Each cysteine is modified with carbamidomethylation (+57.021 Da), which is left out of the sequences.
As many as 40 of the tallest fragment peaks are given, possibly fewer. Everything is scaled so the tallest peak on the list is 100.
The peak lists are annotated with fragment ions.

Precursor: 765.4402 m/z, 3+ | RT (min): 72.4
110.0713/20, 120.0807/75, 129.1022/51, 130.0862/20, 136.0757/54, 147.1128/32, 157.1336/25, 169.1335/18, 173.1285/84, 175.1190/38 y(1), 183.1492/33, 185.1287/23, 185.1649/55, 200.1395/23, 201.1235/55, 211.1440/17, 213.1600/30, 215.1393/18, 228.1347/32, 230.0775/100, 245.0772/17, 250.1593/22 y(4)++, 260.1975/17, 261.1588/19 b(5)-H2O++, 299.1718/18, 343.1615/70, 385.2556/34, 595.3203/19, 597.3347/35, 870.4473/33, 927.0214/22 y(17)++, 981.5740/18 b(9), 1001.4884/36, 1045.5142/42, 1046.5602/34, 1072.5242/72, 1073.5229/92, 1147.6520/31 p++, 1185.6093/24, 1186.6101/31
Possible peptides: {"ATLRPDLTILTMAGVLEARPR": "possible"}
Measured neutral mass: 2293.299 Da
Apparently also in the isolation window: DNLIAMFQGTVYR [z=2] - 230.0775 is b(2), 343.1615 is b(3), 595.3203 is y(5), 870.4473 is y(7), 1001.4884 is y(8), 1072.5242 is y(9), 1185.6093 is y(10)

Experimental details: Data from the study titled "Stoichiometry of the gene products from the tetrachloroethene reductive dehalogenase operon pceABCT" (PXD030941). The specimen is from Dehalobacter restrictus. Digestion protease: trypsin. Data were collected with HCD fragmentation on Orbitrap Exploris 480.